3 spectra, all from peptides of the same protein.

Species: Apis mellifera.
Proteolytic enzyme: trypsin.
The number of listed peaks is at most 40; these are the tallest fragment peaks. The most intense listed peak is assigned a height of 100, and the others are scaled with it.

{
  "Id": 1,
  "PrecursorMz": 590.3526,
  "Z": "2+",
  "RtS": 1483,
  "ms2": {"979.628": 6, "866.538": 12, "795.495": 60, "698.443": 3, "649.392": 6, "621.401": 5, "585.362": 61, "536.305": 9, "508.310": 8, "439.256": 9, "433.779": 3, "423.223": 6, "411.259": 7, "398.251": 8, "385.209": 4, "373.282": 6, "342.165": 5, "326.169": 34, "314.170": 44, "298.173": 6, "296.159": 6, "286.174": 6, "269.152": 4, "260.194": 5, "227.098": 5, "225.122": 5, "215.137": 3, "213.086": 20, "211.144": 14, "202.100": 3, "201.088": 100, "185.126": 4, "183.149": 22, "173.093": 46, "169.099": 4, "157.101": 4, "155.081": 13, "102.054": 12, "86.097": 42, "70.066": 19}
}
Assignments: b2 = 201.088; y5 = 585.362; y7 = 795.495; a2 = 173.093; b3 = 314.170; imm L/I = 86.097; internal-LPD = 326.169; internal-PL-CO = 183.149; internal-PD = 213.086; imm P = 70.066; internal-PL = 211.144; imm E = 102.054; y8 = 866.538; internal-PLPDI = 536.305; internal-LPDI = 439.256; y7^2 = 398.251; internal-PLPD = 423.223; internal-PLPDIL = 649.392; y3 = 373.282; b3-H2O = 296.159; a3 = 286.174; y9 = 979.628; y2 = 260.194; internal-LA = 185.126; internal-AP = 169.099; b4 = 385.209; y6 = 698.443; y8^2 = 433.779
What it could be:
1. AELAPLPDILK (prob. 0.99)

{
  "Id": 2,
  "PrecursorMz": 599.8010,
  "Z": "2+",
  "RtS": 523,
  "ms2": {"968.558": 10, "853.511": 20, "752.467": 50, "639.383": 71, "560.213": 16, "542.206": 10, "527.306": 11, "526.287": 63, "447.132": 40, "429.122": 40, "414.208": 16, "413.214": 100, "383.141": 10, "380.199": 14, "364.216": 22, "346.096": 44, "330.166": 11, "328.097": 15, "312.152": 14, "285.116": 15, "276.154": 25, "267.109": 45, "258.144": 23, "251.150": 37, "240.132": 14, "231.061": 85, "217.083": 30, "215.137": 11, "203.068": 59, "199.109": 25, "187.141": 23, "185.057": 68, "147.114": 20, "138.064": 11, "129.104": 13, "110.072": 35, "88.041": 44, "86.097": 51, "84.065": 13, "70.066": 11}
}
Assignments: y3 = 413.214; b2 = 231.061; y5 = 639.383; y4 = 526.287; a2 = 203.068; imm L/I = 86.097; y6 = 752.467; internal-HE = 267.109; a1 = 88.041; b3 = 346.096; b4 = 447.132; b4-H2O = 429.122; internal-IH = 251.150; imm H = 110.072; internal-DT = 217.083; y2 = 276.154; internal-TL-CO = 187.141; y2-H2O = 258.144; y7 = 853.511; y1 = 147.114; b5 = 560.213; internal-DTL-H2O = 312.152; y1-H2O = 129.104; internal-TL = 215.137; internal-DTL = 330.166; b5-H2O = 542.206; y8 = 968.558
What it could be:
1. DDDTLIIHEK (prob. 0.99)

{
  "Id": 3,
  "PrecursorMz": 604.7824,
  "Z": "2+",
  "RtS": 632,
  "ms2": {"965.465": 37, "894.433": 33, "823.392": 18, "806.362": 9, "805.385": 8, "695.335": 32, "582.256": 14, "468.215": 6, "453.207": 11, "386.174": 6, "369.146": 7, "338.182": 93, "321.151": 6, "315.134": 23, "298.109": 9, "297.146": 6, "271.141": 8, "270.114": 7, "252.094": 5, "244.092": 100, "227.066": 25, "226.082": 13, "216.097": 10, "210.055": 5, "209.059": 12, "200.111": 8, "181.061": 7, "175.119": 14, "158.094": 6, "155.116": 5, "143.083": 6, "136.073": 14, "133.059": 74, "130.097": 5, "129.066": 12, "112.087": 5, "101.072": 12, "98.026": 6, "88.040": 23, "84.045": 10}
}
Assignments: b2 = 244.092; y2 = 338.182; y8 = 965.465; y7 = 894.433; y5 = 695.335; b2-NH3 = 227.066; a1 = 88.040; b3 = 315.134; y6 = 823.392; y4 = 582.256; y1 = 175.119; imm Y = 136.073; b2-H2O = 226.082; imm Q = 101.072; y3 = 453.207; a2 = 216.097; imm E-H2O = 84.045; y6-NH3 = 806.362; b3-NH3 = 298.109; y6-H2O = 805.385; internal-QAA = 271.141; b4-NH3 = 369.146; y1-NH3 = 158.094; y2-NH3 = 321.151; internal-AA = 143.083; b4 = 386.174; imm R-NH3 = 112.087
What it could be:
1. DQAAQLEDYR (prob. 0.99)

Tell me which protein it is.
Uncharacterized protein LOC726347 (LOC726347, A0A7M7MY95).

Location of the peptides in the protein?
DDDTLIIHEK (322-331), DQAAQLEDYR (873-882), AELAPLPDILK (929-939).

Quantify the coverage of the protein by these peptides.
The covered part amounts to 31 of 1169 residues (3%).